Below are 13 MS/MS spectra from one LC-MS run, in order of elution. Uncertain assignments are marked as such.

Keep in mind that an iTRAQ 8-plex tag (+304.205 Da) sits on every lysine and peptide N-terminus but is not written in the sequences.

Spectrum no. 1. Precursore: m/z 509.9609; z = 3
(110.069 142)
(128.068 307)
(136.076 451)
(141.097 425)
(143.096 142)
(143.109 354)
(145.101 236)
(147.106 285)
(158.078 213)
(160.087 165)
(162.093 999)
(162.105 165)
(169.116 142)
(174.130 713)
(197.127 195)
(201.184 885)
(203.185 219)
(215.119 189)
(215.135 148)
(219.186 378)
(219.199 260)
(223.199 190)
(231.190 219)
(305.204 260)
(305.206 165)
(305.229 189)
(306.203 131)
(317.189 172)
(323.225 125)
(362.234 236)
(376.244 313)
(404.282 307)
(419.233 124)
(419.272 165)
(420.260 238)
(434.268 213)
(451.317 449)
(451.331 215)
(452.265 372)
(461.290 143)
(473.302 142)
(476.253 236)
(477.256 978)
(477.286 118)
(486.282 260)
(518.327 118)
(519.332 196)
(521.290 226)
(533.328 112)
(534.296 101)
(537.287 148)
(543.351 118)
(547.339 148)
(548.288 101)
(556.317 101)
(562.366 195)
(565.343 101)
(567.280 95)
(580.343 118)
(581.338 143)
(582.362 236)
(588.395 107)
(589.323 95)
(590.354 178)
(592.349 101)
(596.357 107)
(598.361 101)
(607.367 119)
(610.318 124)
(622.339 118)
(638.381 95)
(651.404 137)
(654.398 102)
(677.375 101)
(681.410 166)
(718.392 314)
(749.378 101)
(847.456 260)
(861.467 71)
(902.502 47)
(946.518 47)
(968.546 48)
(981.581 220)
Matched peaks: {"451.317": "y1", "582.362": "y2", "681.410": "y3", "362.234": "b1", "477.256": "b2", "590.354": "b3", "718.392": "b4", "847.456": "b5", "946.518": "b6", "565.343": "y2-NH3", "562.366": "a3"}
Interpretation: GDIQEVMK [fairly high]
Elemental formula: C52[13C]14H114N16[15N]2O20S | Theoretical neutral mass: 1526.8588 Da | Mass error: +1.4 ppm | Bonds covered: 7 of 7 | From protein: GTP-binding protein (TEU_04100, A0A097QSW3) | Organism: Thermococcus eurythermalis

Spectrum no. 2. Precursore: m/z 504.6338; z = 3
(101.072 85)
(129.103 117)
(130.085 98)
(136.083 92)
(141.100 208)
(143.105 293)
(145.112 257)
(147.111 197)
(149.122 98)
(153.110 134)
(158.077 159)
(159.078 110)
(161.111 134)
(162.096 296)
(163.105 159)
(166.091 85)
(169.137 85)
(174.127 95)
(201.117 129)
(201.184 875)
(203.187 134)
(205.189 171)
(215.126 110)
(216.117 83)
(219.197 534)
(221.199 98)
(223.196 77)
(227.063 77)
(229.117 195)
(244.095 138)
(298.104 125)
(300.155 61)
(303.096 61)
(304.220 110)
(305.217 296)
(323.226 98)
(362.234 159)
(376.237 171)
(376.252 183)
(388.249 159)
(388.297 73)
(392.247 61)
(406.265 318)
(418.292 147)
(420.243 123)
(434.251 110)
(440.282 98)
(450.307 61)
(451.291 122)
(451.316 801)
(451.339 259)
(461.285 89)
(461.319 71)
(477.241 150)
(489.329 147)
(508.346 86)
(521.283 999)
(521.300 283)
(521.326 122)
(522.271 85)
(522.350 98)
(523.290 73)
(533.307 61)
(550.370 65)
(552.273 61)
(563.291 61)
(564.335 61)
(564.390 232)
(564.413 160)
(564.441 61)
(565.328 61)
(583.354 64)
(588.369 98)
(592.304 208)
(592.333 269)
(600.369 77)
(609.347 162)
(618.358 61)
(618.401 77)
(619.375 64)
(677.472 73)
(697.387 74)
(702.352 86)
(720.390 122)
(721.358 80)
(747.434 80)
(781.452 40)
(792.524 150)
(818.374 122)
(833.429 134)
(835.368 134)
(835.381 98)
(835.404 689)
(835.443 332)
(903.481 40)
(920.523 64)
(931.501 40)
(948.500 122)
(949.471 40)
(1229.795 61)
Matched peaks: {"451.316": "y1", "564.413": "y2", "406.265": "b1", "592.333": "b3", "721.358": "b4", "948.500": "b6", "931.501": "b6-NH3", "564.335": "a3", "305.217": "cleaved tag"}
Interpretation: TEGELNLK [medium]

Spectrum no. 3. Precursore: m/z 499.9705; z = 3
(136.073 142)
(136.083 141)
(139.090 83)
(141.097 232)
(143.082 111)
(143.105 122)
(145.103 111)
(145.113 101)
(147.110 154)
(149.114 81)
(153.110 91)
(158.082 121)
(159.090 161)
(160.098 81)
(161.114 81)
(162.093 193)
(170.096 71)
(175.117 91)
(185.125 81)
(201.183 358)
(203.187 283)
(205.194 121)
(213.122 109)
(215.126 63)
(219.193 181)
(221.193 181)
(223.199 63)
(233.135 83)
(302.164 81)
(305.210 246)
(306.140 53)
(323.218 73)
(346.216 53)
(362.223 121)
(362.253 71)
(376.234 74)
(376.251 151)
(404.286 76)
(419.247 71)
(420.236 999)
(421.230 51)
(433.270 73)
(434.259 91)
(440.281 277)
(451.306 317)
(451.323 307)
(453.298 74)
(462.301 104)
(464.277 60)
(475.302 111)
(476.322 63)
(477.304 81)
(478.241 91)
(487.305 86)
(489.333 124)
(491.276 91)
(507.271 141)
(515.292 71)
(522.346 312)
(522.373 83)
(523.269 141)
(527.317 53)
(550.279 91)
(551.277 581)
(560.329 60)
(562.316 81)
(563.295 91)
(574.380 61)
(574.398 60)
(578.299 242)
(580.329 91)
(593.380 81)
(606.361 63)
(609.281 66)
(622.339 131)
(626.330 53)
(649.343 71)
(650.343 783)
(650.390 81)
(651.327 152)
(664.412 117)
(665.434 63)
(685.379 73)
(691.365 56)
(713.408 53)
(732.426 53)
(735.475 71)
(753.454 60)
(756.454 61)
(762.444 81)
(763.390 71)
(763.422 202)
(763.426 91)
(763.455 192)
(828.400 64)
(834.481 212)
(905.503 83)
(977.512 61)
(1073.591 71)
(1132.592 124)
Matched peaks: {"451.323": "y1", "522.346": "y2", "593.380": "y3", "664.412": "y4", "735.475": "y5", "420.236": "b1", "551.277": "b2", "650.343": "b3", "763.426": "b4", "834.481": "b5", "905.503": "b6", "523.269": "a2", "622.339": "a3", "305.210": "cleaved tag"}
Interpretation: DMVIAAAAK [fairly high]
Elemental formula: C52[13C]14H116N16[15N]2O18S | Theoretical neutral mass: 1496.8846 Da | Mass error: +3.4 ppm | Bonds covered: 8 of 8 | From protein: rRNA methyltransferase (TEU_03280, A0A097QSK4) | Organism: Thermococcus eurythermalis

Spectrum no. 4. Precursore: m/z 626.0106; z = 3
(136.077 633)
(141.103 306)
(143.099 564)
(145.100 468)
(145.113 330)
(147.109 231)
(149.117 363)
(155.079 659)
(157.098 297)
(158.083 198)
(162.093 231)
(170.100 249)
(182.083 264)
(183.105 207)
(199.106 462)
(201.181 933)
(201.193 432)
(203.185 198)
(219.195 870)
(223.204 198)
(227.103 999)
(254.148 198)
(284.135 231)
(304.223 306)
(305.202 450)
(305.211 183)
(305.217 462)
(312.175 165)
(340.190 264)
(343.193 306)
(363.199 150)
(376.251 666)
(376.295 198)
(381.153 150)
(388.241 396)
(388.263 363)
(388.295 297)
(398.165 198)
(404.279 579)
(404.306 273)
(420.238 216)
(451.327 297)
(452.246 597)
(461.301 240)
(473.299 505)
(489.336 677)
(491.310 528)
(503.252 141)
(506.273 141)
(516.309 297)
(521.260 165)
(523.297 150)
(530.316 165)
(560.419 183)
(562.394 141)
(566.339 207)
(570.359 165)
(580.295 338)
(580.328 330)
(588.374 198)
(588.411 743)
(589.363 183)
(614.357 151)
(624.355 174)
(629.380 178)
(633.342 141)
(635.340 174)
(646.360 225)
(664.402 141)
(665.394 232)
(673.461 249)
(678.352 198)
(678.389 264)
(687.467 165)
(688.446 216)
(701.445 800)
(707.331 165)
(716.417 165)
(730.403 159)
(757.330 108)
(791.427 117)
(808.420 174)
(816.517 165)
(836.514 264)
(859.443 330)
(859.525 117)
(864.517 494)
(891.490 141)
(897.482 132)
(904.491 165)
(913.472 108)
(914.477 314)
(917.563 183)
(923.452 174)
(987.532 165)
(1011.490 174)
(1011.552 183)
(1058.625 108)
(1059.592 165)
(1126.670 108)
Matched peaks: nothing assigned
Interpretation: no reliable match

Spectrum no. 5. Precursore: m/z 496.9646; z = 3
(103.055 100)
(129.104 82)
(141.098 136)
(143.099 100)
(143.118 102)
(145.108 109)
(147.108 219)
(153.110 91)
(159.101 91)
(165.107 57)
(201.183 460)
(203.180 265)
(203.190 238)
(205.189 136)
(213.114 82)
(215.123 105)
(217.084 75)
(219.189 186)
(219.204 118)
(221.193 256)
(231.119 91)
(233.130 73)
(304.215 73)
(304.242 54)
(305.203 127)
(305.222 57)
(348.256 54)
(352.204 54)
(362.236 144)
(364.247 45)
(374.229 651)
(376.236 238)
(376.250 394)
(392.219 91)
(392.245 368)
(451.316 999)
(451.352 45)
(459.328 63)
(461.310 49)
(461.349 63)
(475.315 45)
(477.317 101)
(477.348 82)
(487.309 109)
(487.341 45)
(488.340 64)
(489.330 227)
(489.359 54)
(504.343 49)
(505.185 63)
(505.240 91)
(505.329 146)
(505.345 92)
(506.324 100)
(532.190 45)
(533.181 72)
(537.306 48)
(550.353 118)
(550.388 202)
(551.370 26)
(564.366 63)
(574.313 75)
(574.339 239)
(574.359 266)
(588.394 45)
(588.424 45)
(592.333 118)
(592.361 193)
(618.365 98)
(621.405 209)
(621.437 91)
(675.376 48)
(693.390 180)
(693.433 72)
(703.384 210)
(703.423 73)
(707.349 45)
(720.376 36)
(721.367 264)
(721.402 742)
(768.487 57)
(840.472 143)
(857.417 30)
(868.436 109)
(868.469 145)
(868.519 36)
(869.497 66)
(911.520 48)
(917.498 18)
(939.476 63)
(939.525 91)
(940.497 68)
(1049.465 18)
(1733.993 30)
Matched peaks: {"451.316": "y1", "550.388": "y2", "768.487": "y4", "392.245": "b1", "505.329": "b2", "592.361": "b3", "721.402": "b4", "868.469": "b5", "939.525": "b6", "376.236": "y4-NH3++", "487.309": "b2-H2O", "574.359": "b3-H2O", "703.384": "b4-H2O", "364.247": "a1", "564.366": "a3", "840.472": "a5", "911.520": "a6", "506.324": "b2 isotope"}
Interpretation: SLSEFAVK [fairly high]
Elemental formula: C54[13C]14H113N15[15N]2O19 | Theoretical neutral mass: 1487.8809 Da | Mass error: -6.0 ppm | Bonds covered: 7 of 7 | From protein: GGDEF domain-containing protein (TEU_10800, A0A097QWB6) | Organism: Thermococcus eurythermalis

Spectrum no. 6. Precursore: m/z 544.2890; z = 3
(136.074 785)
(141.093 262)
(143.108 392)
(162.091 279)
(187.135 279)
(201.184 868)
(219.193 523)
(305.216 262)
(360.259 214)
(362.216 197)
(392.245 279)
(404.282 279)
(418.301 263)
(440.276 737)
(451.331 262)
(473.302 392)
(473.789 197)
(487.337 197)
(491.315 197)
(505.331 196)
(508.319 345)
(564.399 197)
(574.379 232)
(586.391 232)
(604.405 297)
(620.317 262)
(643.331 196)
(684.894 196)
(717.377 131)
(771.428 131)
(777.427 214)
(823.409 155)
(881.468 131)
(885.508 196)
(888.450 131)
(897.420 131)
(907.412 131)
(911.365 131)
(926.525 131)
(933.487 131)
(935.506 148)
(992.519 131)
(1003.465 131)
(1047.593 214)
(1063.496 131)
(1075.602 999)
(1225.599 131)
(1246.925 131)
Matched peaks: nothing assigned
Interpretation: no confident match

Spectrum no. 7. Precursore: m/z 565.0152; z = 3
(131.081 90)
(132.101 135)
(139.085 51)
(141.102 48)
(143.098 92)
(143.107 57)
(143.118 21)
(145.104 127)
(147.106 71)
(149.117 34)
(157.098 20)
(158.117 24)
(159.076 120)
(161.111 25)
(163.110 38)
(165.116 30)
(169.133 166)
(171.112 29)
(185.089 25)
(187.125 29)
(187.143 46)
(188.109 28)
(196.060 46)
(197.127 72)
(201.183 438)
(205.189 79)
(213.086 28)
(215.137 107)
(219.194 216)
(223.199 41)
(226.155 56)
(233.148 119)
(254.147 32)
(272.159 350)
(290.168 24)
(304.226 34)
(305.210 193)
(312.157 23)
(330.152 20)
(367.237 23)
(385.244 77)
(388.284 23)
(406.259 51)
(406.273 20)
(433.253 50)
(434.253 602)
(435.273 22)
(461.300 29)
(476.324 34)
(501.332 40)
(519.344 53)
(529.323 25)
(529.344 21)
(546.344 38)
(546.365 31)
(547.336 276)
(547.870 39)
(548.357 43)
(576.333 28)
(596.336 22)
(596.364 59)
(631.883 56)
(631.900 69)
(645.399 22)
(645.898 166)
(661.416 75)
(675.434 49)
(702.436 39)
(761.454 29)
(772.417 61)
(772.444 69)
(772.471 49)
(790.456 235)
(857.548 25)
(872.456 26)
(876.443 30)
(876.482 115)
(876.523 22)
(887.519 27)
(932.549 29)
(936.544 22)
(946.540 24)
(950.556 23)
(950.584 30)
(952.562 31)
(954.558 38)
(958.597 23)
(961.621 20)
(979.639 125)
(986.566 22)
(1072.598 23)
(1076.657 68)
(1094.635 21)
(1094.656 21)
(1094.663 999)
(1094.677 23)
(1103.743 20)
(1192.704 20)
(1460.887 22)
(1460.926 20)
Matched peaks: nothing assigned
Interpretation: not identified

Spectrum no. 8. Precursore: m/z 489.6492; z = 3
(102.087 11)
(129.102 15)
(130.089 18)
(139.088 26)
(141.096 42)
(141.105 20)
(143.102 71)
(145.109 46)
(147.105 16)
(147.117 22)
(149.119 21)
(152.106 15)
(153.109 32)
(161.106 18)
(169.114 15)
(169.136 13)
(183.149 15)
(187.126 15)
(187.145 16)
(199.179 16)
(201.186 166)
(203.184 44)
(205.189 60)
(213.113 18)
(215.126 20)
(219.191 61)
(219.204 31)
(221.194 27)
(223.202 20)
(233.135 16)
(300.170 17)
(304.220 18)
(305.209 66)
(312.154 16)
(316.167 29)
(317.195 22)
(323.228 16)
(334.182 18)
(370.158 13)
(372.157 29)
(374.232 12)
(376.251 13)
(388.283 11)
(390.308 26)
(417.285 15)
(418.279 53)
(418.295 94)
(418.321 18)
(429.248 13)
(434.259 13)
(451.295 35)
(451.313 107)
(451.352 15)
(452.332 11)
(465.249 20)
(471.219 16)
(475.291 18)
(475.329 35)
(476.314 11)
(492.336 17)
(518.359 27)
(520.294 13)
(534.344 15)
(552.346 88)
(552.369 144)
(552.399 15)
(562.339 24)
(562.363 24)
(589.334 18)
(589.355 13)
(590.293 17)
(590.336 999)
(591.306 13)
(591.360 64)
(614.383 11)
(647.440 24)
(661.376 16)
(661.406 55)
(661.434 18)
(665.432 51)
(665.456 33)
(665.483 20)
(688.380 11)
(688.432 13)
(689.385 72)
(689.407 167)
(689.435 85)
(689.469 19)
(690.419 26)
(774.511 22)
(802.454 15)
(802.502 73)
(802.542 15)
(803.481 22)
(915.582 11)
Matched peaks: {"451.313": "y1", "552.369": "y2", "665.456": "y3", "418.295": "b1", "475.329": "b2", "590.336": "b3", "689.407": "b4", "802.502": "b5", "915.582": "b6", "534.344": "y2-H2O", "647.440": "y3-H2O", "390.308": "a1", "562.339": "a3", "774.511": "a5", "305.209": "cleaved tag", "690.419": "b4 isotope"}
Interpretation: LGDVLLTK [fairly high] / IDGVILTK [very low]
The fragments do not clearly separate these candidates.
Elemental formula: C53[13C]14H119N15[15N]2O18 | Theoretical neutral mass: 1465.9329 Da | Mass error: -4.9 ppm | Bonds covered: 7 of 7 | From protein: Uncharacterized protein (TEU_10325, A0A097QW32) | Organism: Thermococcus eurythermalis

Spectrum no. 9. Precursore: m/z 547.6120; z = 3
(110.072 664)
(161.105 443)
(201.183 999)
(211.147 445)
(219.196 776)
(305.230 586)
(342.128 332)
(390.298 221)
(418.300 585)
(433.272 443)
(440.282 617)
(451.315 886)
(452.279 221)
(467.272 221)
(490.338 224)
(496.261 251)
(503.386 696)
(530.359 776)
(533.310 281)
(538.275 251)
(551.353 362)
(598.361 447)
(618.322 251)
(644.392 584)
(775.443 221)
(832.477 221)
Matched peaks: nothing assigned
Interpretation: none found

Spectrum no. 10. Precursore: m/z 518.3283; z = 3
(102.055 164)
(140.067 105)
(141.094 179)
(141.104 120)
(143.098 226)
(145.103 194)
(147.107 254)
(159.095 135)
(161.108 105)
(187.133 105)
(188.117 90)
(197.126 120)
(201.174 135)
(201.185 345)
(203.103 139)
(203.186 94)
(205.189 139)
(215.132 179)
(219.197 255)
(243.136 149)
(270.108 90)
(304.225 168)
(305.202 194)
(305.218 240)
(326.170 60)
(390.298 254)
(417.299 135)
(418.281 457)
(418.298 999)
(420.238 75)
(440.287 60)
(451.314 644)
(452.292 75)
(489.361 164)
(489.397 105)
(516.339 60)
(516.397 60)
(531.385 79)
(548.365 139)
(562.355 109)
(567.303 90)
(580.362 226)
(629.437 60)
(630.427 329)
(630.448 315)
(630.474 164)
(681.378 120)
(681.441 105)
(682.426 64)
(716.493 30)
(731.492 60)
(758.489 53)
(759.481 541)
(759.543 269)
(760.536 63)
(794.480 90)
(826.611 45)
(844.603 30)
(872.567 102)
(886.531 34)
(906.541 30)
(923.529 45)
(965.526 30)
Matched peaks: {"451.314": "y1", "580.362": "y2", "681.378": "y3", "794.480": "y4", "923.529": "y5", "418.298": "b1", "630.448": "b3", "759.481": "b4", "872.567": "b5", "562.355": "y2-H2O", "390.298": "a1", "489.361": "a2", "731.492": "a4", "102.055": "imm. E"}
Interpretation: LVLEITEK [fairly high]
Elemental formula: C57[13C]14H125N15[15N]2O20 | Theoretical neutral mass: 1551.9697 Da | Mass error: -4.3 ppm | Bonds covered: 6 of 7 | From protein: Phenylalanine--tRNA ligase alpha subunit (pheS, A0A097QUM2) | Organism: Thermococcus eurythermalis

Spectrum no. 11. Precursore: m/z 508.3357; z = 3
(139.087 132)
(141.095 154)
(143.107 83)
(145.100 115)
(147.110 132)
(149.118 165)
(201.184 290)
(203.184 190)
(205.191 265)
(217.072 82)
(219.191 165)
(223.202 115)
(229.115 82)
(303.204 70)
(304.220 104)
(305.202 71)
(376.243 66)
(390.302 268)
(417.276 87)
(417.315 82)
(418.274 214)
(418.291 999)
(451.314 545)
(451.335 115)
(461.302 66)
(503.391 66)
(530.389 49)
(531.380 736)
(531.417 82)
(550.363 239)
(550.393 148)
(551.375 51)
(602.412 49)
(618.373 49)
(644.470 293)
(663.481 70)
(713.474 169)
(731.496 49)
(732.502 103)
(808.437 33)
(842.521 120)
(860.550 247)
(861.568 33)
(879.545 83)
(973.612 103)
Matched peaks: {"451.314": "y1", "550.393": "y2", "663.481": "y3", "879.545": "y5", "418.291": "b1", "531.380": "b2", "644.470": "b3", "731.496": "b4", "860.550": "b5", "973.612": "b6", "861.568": "y5-H2O", "713.474": "b4-H2O", "842.521": "b5-H2O", "390.302": "a1", "503.391": "a2"}
Interpretation: IIISEIVK [fairly high]
Elemental formula: C57[13C]14H127N15[15N]2O18 | Theoretical neutral mass: 1521.9955 Da | Mass error: -6.7 ppm | Bonds covered: 7 of 7 | From protein: DNA2/NAM7 helicase-like C-terminal domain-containing protein (TEU_08130, A0A097QV11) | Organism: Thermococcus eurythermalis

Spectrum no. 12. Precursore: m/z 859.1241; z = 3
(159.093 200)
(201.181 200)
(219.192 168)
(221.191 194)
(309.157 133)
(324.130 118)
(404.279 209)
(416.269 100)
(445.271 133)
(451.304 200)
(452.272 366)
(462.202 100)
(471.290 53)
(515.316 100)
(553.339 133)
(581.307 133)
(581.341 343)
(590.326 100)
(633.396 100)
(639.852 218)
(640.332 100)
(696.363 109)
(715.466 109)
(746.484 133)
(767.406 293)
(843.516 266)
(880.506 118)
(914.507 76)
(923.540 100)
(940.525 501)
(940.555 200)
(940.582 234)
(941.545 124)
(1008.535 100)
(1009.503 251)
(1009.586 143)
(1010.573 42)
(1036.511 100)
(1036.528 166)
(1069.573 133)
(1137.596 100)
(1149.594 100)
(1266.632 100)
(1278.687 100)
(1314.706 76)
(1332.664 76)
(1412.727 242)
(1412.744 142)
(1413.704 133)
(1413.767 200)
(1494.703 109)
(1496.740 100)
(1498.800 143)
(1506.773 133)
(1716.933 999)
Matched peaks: {"416.269": "y3", "515.316": "y4", "715.466": "y6", "843.516": "y8", "940.555": "y9", "1069.573": "y10", "1036.528": "b6", "1149.594": "b7", "1278.687": "b8", "639.852": "b8++", "696.363": "b9++", "1506.773": "b10", "923.540": "y9-NH3", "640.332": "y12-H2O++", "1008.535": "a6", "941.545": "y9 isotope"}
Interpretation: REPDSFIELDEPGATVVQLR [fairly high]
Elemental formula: C106[13C]7H183N30[15N]O37 | Theoretical neutral mass: 2574.3596 Da | Mass error: -3.6 ppm | Bonds covered: 10 of 19 | From protein: Twitching motility protein PilT (TEU_08705, A0A097QVB1) | Organism: Thermococcus eurythermalis

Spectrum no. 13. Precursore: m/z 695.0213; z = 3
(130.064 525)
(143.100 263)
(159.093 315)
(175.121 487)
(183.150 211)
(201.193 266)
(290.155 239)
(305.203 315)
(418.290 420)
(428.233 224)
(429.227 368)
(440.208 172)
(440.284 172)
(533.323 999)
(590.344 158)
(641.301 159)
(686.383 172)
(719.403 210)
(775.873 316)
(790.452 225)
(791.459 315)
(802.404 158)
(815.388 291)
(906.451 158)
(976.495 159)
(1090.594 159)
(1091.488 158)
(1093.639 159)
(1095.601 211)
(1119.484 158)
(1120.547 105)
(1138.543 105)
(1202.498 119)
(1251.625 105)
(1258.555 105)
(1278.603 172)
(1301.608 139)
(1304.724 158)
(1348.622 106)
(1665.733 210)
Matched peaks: {"175.121": "y1", "290.155": "y2", "775.873": "y13++", "1665.733": "y14", "418.290": "b1", "533.323": "b2", "719.403": "b3", "790.452": "b4", "1251.625": "b8", "428.233": "y3-H2O", "429.227": "y3-NH3", "815.388": "y7-NH3", "1091.488": "y9-NH3", "159.093": "imm. W"}
Interpretation: LDWAGQFELSADRDR [fairly high]
Elemental formula: C84[13C]7H139N26[15N]O29 | Theoretical neutral mass: 2082.0437 Da | Mass error: -0.8 ppm | Bonds covered: 7 of 14 | From protein: Phosphomethylpyrimidine synthase (thiC, A0A097QVQ1) | Organism: Thermococcus eurythermalis

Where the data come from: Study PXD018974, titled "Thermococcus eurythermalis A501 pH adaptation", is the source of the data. The sample comes from Thermococcus eurythermalis. Sample conditions: strain: A501; material: cells; medium: Thermococcales rich medium; time: mid-exponential phase; mixed conditions: pH 4, pH 7 (control), pH 9; genome: CP008887-CP008888. The enzyme used for digestion was trypsin. Data acquired on TripleTOF 5600.